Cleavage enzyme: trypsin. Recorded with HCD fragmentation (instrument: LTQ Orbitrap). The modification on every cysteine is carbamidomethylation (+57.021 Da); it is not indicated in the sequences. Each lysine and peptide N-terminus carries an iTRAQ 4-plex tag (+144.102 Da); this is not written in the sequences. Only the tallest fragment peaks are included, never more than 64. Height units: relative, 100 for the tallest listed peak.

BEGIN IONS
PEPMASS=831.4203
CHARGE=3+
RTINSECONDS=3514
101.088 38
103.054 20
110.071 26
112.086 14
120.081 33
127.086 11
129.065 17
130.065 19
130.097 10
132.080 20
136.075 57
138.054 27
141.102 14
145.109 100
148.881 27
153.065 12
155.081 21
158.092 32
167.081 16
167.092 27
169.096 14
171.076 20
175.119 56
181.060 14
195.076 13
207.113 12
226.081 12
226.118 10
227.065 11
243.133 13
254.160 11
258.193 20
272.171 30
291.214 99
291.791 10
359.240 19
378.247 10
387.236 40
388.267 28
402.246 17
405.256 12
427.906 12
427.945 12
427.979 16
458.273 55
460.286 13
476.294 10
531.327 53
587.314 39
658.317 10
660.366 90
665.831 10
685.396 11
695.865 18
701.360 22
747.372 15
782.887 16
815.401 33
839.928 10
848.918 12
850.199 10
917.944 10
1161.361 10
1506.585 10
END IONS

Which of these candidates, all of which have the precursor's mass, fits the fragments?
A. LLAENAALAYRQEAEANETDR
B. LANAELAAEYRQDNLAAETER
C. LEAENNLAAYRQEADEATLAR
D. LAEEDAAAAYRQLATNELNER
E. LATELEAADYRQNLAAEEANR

Answer: C, LEAENNLAAYRQEADEATLAR.

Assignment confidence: 0.99
Ion assignments: 112.086: imm(R-NH3); 136.075: imm(Y); 145.109: cleaved tag; 158.092: y1-NH3; 175.119: y1; 258.193: b1; 359.240: y3; 387.236: b2; 458.273: b3; 460.286: y4; 531.327: y5; 587.314: b4; 660.366: y6; 701.360: b5; 747.372: y13²⁺; 782.887: y14²⁺; 815.401: b6